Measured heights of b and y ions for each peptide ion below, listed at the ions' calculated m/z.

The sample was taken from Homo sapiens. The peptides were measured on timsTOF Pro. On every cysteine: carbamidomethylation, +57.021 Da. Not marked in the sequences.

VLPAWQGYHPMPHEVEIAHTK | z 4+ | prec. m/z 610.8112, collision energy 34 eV
456.26|99 [y4]
695.39|100 [b6]
698.38|55 [y6]
797.45|77 [y7]
1160.61|41 [y10]

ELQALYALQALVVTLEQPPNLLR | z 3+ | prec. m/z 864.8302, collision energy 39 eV
442.23|91 [b4]
612.38|79 [y5]
709.44|92 [y6]
718.38|56 [b6]
789.41|45 [b7]
837.49|80 [y7]
902.54|81 [y16++]
966.54|100 [y8]
1030.56|47 [b9]
1101.59|61 [b10]
1180.67|19 [y10]
1279.74|35 [y11]
1313.75|39 [b12]

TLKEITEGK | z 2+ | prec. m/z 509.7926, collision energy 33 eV
215.14|79 [b2]
434.22|87 [y4]
472.28|27 [b4]
547.31|85 [y5]
676.35|100 [y6]
804.45|79 [y7]
815.45|89 [b7]

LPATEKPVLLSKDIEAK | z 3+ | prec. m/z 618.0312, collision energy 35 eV
282.18|25 [b3]
460.28|45 [y4]
558.34|47 [y10++]
575.30|100 [y5]
606.86|32 [y11++]
639.40|79 [b12++]
670.91|80 [y12++]
753.45|53 [b14++]
790.43|45 [y7]
821.47|43 [y15++]
836.49|27 [b8]
903.51|56 [y8]
1016.60|95 [y9]
1115.67|72 [y10]
1212.72|66 [y11]